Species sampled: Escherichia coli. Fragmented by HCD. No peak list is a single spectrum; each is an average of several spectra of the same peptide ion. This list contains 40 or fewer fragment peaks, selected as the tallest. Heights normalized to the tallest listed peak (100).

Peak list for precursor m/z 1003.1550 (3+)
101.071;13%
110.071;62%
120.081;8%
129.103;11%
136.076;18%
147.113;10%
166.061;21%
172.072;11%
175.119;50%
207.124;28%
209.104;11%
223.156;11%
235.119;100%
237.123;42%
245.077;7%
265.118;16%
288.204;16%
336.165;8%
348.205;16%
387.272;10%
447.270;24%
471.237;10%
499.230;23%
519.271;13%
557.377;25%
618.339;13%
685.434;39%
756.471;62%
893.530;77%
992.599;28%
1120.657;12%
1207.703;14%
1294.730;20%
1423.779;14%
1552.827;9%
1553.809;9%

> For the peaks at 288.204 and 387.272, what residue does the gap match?
The step is 99.068; valine (V) has residue mass 99.068 and matches it.

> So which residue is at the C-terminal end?
Arginine, R.

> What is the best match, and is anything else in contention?
TYPHIGNVGTNDADEESSQVHAQGLVIR - 99%

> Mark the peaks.
imm(Q) 101.071
imm(H) 110.071
imm(Y) 136.076
int GN 172.072
y1 175.119
int PH-CO 207.124
int HA 209.104
int PH 235.119
a2 237.123
int DE 245.077
b2 265.118
y2 288.204
int PHI 348.205
y3 387.272
y8++ 447.270
a4 471.237
b4 499.230
int PHIGN 519.271
y5 557.377
int PHIGNV 618.339
y6 685.434
y7 756.471
y8 893.530
y9 992.599
y10 1120.657
y11 1207.703
y12 1294.730
y13 1423.779
y14 1552.827
y14 13C 1553.809

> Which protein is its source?
Carbamoyl phosphate synthase small chain (carA, P0A6F1), residues 56 to 83.